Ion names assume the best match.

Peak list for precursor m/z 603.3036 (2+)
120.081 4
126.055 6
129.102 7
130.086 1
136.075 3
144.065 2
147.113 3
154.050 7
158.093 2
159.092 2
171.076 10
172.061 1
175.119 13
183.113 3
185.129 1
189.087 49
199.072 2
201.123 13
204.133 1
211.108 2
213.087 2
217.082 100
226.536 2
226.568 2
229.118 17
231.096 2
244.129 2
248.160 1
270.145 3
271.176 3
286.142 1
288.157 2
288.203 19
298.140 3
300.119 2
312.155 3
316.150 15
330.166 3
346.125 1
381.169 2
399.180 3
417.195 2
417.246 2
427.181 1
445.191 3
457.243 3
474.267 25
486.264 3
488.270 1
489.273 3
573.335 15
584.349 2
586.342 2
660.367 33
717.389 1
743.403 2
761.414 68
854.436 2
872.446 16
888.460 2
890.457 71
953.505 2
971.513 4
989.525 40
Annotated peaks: y1+ = 175.119, y2+ = 288.203, y3+ = 417.246, y4+ = 474.267, y5+ = 573.335, y6+ = 660.367, y7+ = 761.414, y8+ = 890.457, y9+ = 989.525, b2+ = 217.082, b3+ = 316.150, b4+ = 445.191, y1-NH3+ = 158.093, y2-NH3+ = 271.176, y4-NH3+ = 457.243, y7-H2O+ = 743.403, y8-H2O+ = 872.446, y9-H2O+ = 971.513, y9-H2O++ = 486.264, b2-H2O+ = 199.072, b3-H2O+ = 298.140, b4-H2O+ = 427.181, a2+ = 189.087, a3+ = 288.157, a4+ = 417.195, internal EV-CO = 201.123, internal EV-H2O = 211.108, internal ET-H2O = 213.087, internal EV = 229.118, internal ET = 231.096, internal SVG = 244.129, internal VGE = 286.142, internal VET-H2O = 312.155, internal VET = 330.166
Suggested sequence: SEVETSVGEIR
Certainty: 0.99
Modifications: none
Elemental formula: C49H84N14O21
Monoisotopic mass: 1204.5935 Da
Error: -0.7 ppm
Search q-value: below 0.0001
Precursor neutral mass: 1204.593 Da
Termini: one end was not made by the enzyme
Order not fixed by the main ion series: S1-E2

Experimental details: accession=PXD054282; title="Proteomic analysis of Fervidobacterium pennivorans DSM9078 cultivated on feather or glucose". In terms of species, the sample is from Fervidobacterium pennivorans DSM 9078. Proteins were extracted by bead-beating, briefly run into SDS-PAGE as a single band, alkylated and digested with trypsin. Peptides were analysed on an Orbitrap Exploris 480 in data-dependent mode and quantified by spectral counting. Conditions of this sample: strain: DSM 9078; genome: CP003260. Protein digestion was performed with trypsin. Acquisition instrument: Orbitrap Exploris 480.